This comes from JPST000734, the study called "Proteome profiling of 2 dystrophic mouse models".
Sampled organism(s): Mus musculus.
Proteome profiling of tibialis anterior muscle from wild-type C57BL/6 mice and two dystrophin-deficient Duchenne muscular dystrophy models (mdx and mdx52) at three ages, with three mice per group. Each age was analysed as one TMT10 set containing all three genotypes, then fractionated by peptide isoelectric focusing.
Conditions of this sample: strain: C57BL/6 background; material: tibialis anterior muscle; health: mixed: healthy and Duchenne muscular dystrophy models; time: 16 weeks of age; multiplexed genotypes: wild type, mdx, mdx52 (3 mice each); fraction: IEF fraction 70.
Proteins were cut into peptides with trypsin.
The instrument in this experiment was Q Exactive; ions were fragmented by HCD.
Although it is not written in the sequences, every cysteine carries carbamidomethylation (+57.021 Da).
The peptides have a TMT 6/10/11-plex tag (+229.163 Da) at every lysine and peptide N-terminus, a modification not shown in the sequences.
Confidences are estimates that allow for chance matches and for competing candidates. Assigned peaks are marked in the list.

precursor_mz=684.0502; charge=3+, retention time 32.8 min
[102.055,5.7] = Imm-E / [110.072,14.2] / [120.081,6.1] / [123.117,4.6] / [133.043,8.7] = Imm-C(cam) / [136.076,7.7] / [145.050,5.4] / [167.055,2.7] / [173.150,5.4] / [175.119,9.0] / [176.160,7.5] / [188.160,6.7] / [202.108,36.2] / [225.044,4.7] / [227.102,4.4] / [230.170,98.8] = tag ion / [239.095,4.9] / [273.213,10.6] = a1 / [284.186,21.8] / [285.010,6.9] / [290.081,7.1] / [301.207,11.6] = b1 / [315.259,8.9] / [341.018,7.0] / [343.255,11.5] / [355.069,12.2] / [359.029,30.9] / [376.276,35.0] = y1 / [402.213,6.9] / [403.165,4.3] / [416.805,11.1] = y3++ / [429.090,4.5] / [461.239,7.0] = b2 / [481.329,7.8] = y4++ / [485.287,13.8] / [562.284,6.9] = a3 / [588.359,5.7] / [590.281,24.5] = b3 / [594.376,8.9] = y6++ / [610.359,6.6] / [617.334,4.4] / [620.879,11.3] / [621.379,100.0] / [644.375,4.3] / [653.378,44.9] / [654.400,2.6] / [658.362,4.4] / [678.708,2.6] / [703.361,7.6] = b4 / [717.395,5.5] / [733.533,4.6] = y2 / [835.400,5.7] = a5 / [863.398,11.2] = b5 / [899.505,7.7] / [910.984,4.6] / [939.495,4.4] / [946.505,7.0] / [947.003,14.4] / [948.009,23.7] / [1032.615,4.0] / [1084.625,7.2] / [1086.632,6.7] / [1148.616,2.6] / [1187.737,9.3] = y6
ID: ACELCPEEVKK
Reliability: 0.99
Modified residues: only the fixed ones
Formula: C80[13C]12H155N18[15N]3O26S2
Monoisotopic mass: 2049.1207 Da
Error: +3.9 ppm
Explained intensity: 34%
Bonds covered: 9 of 10
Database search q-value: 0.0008
Organism: Mus musculus
Observed mass: 2049.129 Da
Order not shown by the fragments: P6-E7